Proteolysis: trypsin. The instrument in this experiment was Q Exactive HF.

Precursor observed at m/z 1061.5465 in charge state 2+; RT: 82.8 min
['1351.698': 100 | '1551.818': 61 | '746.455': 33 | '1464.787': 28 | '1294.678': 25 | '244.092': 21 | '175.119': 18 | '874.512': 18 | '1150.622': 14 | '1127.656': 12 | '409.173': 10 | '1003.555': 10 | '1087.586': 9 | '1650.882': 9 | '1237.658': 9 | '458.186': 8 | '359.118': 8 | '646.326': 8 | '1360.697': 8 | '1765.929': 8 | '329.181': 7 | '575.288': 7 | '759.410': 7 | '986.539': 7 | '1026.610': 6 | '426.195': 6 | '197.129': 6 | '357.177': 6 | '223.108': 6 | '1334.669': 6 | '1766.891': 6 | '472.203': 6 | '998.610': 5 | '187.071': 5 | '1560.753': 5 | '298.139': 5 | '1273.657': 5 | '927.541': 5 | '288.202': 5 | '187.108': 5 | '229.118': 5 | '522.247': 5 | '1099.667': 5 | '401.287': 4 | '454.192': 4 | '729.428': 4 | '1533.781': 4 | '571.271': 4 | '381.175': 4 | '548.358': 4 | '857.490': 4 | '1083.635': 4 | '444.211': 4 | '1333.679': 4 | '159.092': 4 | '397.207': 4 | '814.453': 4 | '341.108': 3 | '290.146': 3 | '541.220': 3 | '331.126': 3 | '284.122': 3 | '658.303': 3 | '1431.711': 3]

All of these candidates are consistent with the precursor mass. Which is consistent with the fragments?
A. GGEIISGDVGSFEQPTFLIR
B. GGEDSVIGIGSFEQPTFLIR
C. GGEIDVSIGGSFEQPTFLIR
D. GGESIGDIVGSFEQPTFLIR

Option C. Matched ions (b and y): 13 for A, 14 for B, 19 for C and 13 for D.

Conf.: 0.99
Peak annotations:
- y1, 175.119
- internal-GE, 187.071
- internal-VS, 187.108
- internal-ID, 229.118
- b3, 244.092
- y2, 288.202
- a4, 329.181
- b4, 357.177
- y3, 401.287
- a5, 444.211
- b5-H2O, 454.192
- b5, 472.203
- y4, 548.358
- b6, 571.271
- b7, 658.303
- y6-NH3, 729.428
- y6, 746.455
- y7-NH3, 857.490
- y7, 874.512
- y8, 1003.555
- y9, 1150.622
- y10, 1237.658
- y11, 1294.678
- y12-H2O, 1333.679
- y12-NH3, 1334.669
- y12, 1351.698
- y13, 1464.787
- y14, 1551.818
- y15, 1650.882